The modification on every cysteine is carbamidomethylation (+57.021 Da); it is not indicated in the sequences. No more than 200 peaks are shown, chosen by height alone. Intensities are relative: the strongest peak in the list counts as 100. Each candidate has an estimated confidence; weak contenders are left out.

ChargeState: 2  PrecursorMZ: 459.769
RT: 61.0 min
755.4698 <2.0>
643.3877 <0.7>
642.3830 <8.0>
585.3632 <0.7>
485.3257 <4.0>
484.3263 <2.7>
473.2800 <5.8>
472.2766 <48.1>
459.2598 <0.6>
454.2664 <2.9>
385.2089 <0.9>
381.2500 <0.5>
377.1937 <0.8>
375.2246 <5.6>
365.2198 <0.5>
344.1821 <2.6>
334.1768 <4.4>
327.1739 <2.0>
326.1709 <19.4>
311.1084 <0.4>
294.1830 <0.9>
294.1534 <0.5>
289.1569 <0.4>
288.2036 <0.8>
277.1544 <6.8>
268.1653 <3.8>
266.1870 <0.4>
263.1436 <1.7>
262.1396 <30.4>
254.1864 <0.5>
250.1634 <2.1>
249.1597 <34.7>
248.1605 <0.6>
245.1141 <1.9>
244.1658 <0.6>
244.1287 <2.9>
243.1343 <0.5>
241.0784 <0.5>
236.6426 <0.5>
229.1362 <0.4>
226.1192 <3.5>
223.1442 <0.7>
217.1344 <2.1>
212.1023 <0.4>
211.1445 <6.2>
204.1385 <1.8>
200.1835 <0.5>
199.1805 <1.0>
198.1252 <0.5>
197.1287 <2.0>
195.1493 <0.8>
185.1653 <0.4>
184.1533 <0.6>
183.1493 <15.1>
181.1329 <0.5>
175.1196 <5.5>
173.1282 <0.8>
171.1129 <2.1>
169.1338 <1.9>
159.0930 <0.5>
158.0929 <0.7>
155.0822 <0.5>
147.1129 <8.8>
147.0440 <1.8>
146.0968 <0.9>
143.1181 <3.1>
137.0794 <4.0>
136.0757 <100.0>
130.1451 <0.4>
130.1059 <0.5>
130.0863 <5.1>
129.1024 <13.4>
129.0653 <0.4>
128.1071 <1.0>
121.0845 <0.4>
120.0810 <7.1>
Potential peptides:
#1 YLGIPIDK (prob. 99%)
Mods: none
Chemical formula: C44H71N9O12
Calculated monoisotopic mass: 917.5222 Da
Explained intensity: 86%
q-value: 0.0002
Protein: Alanine--tRNA ligase (alaS, P61708)
Location: 117-124
Protein's organism: Treponema denticola
Residues whose order the peaks leave open: none
Annotation: y1-H2O (129.1024), y1-NH3 (130.0863), y1-H2O 13C (130.1059), immonium Y (136.0757), immonium Y 13C (137.0794), LG-CO internal (143.1181), y1 (147.1129), LG internal (171.1129), IP-CO internal (183.1493), IP-CO internal 13C (184.1533), IP internal (211.1445), y4 2+ (236.6426), y2-H2O (244.1287), y2-NH3 (245.1141), a2 (249.1597), a2 13C (250.1634), y2 (262.1396), y2 13C (263.1436), GIP internal (268.1653), b2 (277.1544), PID internal (326.1709), PID internal 13C (327.1739), b3 (334.1768), y3 (375.2246), LGIP internal (381.2500), y4-H2O (454.2664), y4 (472.2766), y4 13C (473.2800), y5 (585.3632), y6 (642.3830), y6 13C (643.3877), y7 (755.4698)

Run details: The origin of the sample is Treponema denticola ATCC 35405. Recorded for this sample: strain: ATCC 35405. Cleaved with trypsin. Source instrument: Q Exactive.